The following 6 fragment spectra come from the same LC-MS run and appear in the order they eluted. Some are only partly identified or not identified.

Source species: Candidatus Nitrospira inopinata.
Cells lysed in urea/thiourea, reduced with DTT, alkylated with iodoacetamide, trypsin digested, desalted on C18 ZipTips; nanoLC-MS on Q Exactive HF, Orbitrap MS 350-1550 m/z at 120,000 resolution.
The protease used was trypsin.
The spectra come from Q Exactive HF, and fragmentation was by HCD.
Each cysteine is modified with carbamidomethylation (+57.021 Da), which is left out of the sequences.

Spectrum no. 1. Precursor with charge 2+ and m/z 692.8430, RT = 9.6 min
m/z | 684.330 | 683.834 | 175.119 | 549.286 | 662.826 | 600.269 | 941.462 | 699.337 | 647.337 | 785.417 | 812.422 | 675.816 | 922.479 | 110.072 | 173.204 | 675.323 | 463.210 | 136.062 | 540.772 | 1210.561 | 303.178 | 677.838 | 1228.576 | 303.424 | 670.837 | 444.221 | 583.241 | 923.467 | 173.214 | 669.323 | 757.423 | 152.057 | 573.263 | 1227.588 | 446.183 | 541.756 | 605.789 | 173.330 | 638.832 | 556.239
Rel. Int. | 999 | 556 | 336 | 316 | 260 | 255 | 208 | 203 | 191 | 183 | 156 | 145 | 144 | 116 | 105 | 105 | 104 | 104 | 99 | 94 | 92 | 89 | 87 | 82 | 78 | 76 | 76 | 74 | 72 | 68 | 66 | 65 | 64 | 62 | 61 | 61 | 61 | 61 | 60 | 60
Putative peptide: ASEREIVHCQR
Posterior probability: 99%
Chemical formula: C55H93N21O19S | Cleavages seen: 8 of 10 | Protein's organism: Candidatus Nitrospira
Fragment annotation: H immonium at 110.072; y1 at 175.119; y2 at 303.178; b4 at 444.221; y3-NH3 at 446.183; y3 at 463.210; y8-NH3++ at 540.772; b9++ at 541.756; y8++ at 549.286; b5-NH3 at 556.239; b5 at 573.263; y4-NH3 at 583.241; y4 at 600.269; b10++ at 605.789; b6-NH3 at 669.323; parent-H2O++ at 683.834; parent-NH3++ at 684.330; y5 at 699.337; a7 at 757.423; b7 at 785.417; y6 at 812.422; b8 at 922.479; y7 at 941.462; b10 at 1210.561

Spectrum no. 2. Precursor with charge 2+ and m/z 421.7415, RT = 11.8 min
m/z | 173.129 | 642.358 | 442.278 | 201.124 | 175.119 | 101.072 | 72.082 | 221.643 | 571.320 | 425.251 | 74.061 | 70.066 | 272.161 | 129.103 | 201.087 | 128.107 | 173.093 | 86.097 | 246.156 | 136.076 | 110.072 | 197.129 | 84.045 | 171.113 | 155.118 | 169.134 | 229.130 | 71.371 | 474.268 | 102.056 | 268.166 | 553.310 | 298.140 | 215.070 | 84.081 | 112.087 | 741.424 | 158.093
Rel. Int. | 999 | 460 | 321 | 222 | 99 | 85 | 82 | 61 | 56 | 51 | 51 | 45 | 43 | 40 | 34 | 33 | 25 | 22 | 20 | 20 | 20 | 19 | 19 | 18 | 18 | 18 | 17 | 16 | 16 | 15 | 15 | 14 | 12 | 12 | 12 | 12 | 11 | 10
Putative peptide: TVAEPVAR
Posterior probability: 99%
Chemical formula: C36H63N11O12 | Cleavages seen: 6 of 7 | Protein's organism: Candidatus Nitrospira
Fragment annotation: P immonium at 70.066; V immonium at 72.082; a1 at 74.061; E-H2O immonium at 84.045; E immonium at 102.056; R-NH3 immonium at 112.087; y1-NH3 at 158.093; int(PV-CO) at 169.134; int(VA) at 171.113; int(AE-CO) at 173.093; a2 at 173.129; y1 at 175.119; int(PV) at 197.129; int(AE) at 201.087; b2 at 201.124; y4++ at 221.643; y2-NH3 at 229.130; y2 at 246.156; int(PVA) at 268.166; b3 at 272.161; int(AEP) at 298.140; y4-NH3 at 425.251; y4 at 442.278; y5-H2O at 553.310; y5 at 571.320; y6 at 642.358; y7 at 741.424

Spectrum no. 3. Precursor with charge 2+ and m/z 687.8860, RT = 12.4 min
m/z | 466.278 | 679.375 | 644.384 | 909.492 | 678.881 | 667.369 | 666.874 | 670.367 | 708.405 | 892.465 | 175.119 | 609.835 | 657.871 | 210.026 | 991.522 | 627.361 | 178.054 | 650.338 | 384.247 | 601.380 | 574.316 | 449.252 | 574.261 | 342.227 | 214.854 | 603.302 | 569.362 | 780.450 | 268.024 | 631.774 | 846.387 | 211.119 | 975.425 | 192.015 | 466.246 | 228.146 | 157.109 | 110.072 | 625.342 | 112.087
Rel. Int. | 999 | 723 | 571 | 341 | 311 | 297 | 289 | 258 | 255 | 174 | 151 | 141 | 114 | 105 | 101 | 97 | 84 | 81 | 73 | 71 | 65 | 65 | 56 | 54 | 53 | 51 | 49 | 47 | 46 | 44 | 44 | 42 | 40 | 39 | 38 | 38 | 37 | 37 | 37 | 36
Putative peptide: ARRPADLEPPPR
Posterior probability: 99%
Chemical formula: C59H99N21O17 | Cleavages seen: 6 of 11 | Protein's organism: Candidatus Nitrospira
Fragment annotation: R-NH3 immonium at 112.087; y1-H2O at 157.109; y1 at 175.119; b2-NH3 at 211.119; b2 at 228.146; b3 at 384.247; y4-NH3 at 449.252; y4 at 466.278; y10++ at 574.316; b6-NH3 at 650.338; b6 at 667.369; parent-H2O++ at 678.881; parent-NH3++ at 679.375; y6 at 708.405; b7 at 780.450; b8-NH3 at 892.465; b8 at 909.492; y9 at 991.522

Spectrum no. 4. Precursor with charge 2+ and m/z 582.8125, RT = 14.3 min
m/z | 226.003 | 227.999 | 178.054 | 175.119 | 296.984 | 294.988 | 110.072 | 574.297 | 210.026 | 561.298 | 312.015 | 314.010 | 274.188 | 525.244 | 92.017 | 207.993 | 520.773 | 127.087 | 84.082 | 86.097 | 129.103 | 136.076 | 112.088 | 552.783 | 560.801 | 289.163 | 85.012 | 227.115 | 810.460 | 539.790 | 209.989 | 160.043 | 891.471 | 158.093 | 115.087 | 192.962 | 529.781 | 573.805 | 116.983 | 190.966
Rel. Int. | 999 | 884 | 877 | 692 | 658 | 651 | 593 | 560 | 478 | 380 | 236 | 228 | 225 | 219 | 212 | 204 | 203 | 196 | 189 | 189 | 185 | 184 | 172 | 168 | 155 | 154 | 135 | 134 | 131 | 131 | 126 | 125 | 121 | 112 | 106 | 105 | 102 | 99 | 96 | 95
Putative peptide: RLEFNQTTR
Posterior probability: 60%
Fragment annotation: L/I immonium at 86.097; R-NH3 immonium at 112.088; y1-NH3 at 158.093; y1 at 175.119; parent-H2O++ at 573.805; parent-NH3++ at 574.297

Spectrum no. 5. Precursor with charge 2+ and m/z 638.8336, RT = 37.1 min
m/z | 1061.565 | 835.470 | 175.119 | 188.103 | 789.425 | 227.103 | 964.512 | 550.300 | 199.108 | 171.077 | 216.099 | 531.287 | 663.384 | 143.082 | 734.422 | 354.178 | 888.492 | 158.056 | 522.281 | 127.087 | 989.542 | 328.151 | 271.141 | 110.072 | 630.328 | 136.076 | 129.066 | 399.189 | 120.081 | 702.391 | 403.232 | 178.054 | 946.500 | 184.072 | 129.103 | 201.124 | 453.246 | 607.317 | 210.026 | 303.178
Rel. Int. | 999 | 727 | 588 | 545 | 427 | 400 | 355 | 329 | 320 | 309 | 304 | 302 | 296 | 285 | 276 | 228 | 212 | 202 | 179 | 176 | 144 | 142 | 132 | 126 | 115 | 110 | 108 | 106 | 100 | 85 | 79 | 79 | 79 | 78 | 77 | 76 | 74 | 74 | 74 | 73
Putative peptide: NTPETAIFLDR
Posterior probability: 99%
Chemical formula: C56H89N15O19 | Cleavages seen: 8 of 10 | Protein's organism: Candidatus Nitrospira
Fragment annotation: F immonium at 120.081; y1 at 175.119; a2 at 188.103; int(TP) at 199.108; b2 at 216.099; int(PE) at 227.103; int(TPE) at 328.151; int(PETA) at 399.189; y3 at 403.232; y9-H2O++ at 522.281; y9++ at 531.287; y4 at 550.300; y5 at 663.384; y6 at 734.422; y7 at 835.470; y8-H2O at 946.500; y8 at 964.512; y9 at 1061.565

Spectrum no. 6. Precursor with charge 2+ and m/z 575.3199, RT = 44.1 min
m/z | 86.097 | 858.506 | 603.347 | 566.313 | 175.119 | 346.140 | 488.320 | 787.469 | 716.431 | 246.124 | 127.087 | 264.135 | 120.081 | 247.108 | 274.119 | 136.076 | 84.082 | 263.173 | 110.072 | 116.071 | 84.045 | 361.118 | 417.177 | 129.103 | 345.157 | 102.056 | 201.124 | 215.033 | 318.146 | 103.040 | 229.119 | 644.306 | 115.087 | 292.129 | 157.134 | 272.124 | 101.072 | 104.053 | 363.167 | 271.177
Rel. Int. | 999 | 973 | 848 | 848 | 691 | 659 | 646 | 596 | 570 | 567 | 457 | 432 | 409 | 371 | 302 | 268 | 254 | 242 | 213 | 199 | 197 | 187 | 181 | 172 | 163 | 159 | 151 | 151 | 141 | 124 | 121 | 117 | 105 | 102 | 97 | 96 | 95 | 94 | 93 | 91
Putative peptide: QYAALDSLLR
Posterior probability: 99%
Chemical formula: C51H84N14O16 | Cleavages seen: 6 of 9 | Protein's organism: Candidatus Nitrospira
Fragment annotation: Q-NH3 immonium at 84.045; L/I immonium at 86.097; a1 at 101.072; Y immonium at 136.076; y1 at 175.119; int(SL) at 201.124; int(LD) at 229.119; a2 at 264.135; y2-NH3 at 271.177; b2-H2O at 274.119; b2 at 292.129; b3-H2O at 345.157; b3-NH3 at 346.140; b3 at 363.167; b4-NH3 at 417.177; y4 at 488.320; parent-H2O++ at 566.313; y5 at 603.347; b6-H2O at 644.306; y6 at 716.431; y7 at 787.469; y8 at 858.506